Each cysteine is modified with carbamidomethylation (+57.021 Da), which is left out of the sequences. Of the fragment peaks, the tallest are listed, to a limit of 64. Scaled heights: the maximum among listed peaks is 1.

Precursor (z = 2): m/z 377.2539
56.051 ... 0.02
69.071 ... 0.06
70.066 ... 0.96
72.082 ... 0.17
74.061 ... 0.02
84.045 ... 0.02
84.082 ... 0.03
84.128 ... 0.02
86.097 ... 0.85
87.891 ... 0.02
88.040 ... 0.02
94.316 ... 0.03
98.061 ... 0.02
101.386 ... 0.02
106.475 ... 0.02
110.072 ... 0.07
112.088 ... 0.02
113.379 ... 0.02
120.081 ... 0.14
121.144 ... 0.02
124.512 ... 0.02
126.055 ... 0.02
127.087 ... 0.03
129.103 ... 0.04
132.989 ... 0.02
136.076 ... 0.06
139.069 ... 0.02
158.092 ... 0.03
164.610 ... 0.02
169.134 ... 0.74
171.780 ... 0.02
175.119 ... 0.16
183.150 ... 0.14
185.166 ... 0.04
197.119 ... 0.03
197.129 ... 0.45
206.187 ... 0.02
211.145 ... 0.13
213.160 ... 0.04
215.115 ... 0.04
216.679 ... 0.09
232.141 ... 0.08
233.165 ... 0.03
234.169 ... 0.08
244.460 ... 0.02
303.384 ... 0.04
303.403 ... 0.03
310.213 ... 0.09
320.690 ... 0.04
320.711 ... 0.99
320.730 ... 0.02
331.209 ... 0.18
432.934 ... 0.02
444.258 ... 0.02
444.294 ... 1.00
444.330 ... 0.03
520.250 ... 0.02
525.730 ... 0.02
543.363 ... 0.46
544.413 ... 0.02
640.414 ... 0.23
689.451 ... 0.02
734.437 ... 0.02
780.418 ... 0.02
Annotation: y1 +R = 175.12, y2 +G = 232.14, y3 +V = 331.21, y4 +L = 444.29, y5 +V = 543.36, y6 +P = 640.41, y6++ = 320.71, b2 +IP = 211.15, b3 +V = 310.21, y1-NH3 = 158.09, y2-NH3 = 215.12, a2 = 183.15, int(PV-CO) = 169.13, int(VL-CO) = 185.17, int(PV) = 197.13, int(VL) = 213.16, P immonium = 70.07, V immonium = 72.08, L/I immonium = 86.10, R-NH3 immonium = 112.09
Top candidate: IPVLVGR 0.99
Mods: none; Chemical formula: C35H64N10O8; Theoretical neutral mass: 752.4909 Da; Intensity explained: 83%; Cleavages seen: 6 of 6; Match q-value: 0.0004; Observed mass: 752.493 Da; Residues whose order the peaks leave open: none

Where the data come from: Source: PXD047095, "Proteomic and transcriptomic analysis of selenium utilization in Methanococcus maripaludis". Organism: Methanococcus maripaludis. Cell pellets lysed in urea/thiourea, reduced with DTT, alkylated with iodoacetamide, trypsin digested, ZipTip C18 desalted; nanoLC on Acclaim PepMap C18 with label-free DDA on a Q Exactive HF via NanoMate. Sample conditions: strain: JJ (DSM 2067); genome: CP026606; material: cells; medium: McSe medium. Enzyme used for proteolysis: trypsin. Fragmentation mode: HCD.